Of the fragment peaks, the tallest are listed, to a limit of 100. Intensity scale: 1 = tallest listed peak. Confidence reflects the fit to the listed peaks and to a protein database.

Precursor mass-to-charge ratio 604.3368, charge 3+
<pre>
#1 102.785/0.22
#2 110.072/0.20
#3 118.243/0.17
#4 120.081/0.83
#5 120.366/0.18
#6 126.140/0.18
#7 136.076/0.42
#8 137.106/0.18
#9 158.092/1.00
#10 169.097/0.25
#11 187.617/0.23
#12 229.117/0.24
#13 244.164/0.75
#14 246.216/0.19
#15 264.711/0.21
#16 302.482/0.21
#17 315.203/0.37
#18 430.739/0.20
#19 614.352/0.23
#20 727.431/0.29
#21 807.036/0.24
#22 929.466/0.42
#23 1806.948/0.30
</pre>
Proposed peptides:
1. NAPAIIFIDELDAIAPK, probability 90%
PTMs: none; Chemical formula: C84H135N19O25; Calculated mass: 1809.9877 Da; Precursor mass error: +0.5 ppm; Share of listed intensity explained: 53%; Bond coverage: 4 of 16; Precursor neutral mass: 1809.989 Da
Annotated peaks: [(120.081, "imm(F)"), (158.092, "a2"), (169.097, "internal AP"), (229.117, "internal ID"), (244.164, "y2"), (315.203, "y3"), (614.352, "y6"), (727.431, "y7")]

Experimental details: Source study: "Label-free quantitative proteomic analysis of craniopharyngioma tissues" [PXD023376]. Taxonomy: Homo sapiens. Frozen tumor tissue digested with trypsin; label-free nanoLC-MS/MS on Ultimate 3000 RSLC with EASY-Spray C18 50 cm column coupled to Q Exactive Plus, data-dependent top-15 HCD acquisition. Sample details: material: tumor tissue; clinical group: adamantinomatous craniopharyngioma. The proteins were cleaved with trypsin. MS instrument: Q Exactive Plus | fragmentation: HCD.